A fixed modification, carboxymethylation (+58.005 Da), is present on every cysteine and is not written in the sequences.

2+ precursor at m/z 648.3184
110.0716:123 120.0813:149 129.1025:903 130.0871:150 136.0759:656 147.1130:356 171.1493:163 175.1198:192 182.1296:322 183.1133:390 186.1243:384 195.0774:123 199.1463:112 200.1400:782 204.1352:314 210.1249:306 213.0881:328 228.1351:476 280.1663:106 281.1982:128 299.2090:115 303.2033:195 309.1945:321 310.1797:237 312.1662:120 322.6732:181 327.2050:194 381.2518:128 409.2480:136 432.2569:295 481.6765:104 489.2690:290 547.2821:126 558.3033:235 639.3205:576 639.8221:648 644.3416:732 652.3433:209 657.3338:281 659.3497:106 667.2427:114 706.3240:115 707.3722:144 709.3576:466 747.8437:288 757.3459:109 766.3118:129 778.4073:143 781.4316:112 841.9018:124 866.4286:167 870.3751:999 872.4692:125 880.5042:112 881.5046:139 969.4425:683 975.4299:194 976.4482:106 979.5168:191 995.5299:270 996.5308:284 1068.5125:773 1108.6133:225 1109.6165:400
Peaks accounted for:
mz,ion
147.11,y(1)+ +K
204.14,y(2)+ +G
303.20,y(3)+ +V
489.27,y(5)+ +GE
652.34,y(6)+ +Y
709.36,y(7)+ +G
870.38,y(8)+ +C
969.44,y(9)+ +V
1068.51,y(10)+ +V
228.14,b(2)+ +QV
327.21,b(3)+ +V
129.10,y(1)-H2O+
130.09,y(1)-NH3+
186.12,y(2)-H2O+
210.12,b(2)-H2O+
309.19,b(3)-H2O+
310.18,b(3)-NH3+
409.25,b(4)-NH3+
975.43,b(9)-H2O+
200.14,a(2)+
299.21,a(3)+
639.32,parent-H2O++
171.15,internal-VV-CO
199.15,internal-VV
136.08,imm(Y)
639.82,parent-H2O++ M+1
Assignment: QVVVCGYGEVGK
Conf.: very high, 99%
Chemical formula: C56H90N14O19S
Mass error: -0.4 ppm
Backbone bonds with an ion: 9 of 11
Measured neutral mass: 1294.622 Da

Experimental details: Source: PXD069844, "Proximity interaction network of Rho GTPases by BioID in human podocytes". Sampled organism(s): Homo sapiens. Recorded for this sample: material: immortalized podocytes, streptavidin pulldown; treatment: BioID bait Rac1; genotype: wild type. Proteolysis: trypsin. Note that the instrument was Orbitrap Fusion.